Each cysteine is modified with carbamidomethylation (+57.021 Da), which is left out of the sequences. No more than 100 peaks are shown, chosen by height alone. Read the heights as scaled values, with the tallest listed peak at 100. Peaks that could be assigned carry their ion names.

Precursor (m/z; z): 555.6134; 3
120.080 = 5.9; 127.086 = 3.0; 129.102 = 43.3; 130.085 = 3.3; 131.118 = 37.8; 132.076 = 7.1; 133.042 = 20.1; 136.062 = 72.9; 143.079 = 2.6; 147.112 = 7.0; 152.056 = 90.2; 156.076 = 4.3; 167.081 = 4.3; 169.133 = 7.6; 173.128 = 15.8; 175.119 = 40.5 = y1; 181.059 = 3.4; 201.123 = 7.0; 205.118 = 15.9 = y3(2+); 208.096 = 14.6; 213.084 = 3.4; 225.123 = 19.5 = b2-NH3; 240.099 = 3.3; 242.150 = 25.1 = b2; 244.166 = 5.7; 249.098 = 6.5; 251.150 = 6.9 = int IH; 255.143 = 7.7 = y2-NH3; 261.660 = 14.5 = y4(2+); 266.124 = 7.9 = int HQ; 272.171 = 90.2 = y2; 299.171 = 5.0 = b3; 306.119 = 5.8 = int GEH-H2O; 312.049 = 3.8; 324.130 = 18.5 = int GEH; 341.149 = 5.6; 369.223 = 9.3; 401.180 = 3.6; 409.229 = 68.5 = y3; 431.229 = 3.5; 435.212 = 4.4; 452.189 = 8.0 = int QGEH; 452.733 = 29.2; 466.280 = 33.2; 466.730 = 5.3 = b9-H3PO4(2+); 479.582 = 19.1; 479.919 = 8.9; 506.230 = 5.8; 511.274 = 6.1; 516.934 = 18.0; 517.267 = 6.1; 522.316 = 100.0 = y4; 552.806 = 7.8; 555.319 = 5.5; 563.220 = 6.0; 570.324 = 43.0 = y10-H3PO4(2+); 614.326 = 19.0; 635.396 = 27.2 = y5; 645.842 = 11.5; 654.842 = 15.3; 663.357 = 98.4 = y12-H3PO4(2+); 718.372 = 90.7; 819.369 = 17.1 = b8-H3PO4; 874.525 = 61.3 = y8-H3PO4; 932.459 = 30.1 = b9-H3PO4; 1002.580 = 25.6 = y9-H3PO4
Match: LQGEHQGS[+79.9663]LIIHPR
How sure: 99%
Alternative assignments: none
Theoretical neutral mass: 1663.8196 Da; Precursor error: -0.7 ppm; Protein: Protein-tyrosine kinase 2-beta (PTK2B, Q14289); Location: 354-367; Organism: Homo sapiens; Residues whose order the peaks leave open: L1-Q2, E4-L9

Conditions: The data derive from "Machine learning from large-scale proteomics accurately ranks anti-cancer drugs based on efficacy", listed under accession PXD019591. Organism of origin: Homo sapiens. Conditions of this sample: material: cancer cell line. The proteins underwent trypsin digestion. MS instrument: Q Exactive Plus.